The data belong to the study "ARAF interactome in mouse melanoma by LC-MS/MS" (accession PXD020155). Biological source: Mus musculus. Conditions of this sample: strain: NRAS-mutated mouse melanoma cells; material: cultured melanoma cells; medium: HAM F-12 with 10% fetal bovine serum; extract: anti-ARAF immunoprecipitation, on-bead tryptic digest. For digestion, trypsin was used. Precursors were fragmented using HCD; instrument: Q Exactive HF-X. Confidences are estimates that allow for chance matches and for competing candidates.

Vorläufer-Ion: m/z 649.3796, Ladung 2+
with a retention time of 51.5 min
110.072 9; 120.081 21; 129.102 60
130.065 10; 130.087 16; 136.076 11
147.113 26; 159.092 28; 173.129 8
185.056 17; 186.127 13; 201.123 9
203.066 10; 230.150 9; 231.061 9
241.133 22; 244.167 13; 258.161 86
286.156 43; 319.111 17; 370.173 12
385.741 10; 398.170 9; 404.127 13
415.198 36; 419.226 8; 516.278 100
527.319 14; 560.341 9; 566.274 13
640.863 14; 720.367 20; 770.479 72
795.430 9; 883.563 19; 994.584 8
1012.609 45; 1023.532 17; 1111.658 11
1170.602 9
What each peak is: 258.161 is a2+ | 770.479 is y7+ | 129.102 is y1-H2O+ | 1012.609 is y9+ | 286.156 is b2+ | 415.198 is b3+ | 159.092 is immonium W | 147.113 is y1+ | 883.563 is y8+ | 130.087 is y1-NH3+ | 527.319 is int. PITKS | 640.863 is precursor-NH3++ | 244.167 is y2+ | 385.741 is y7++ | 230.150 is int. TK | 560.341 is y5+
First choice: WVELPITKSPK
Estimated confidence: almost certain
Modified residues: none | Explained intensity: 56% | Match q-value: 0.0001 | Organism: Mus musculus | Order not shown by the fragments: W1-V2, P5-I6, T7-S9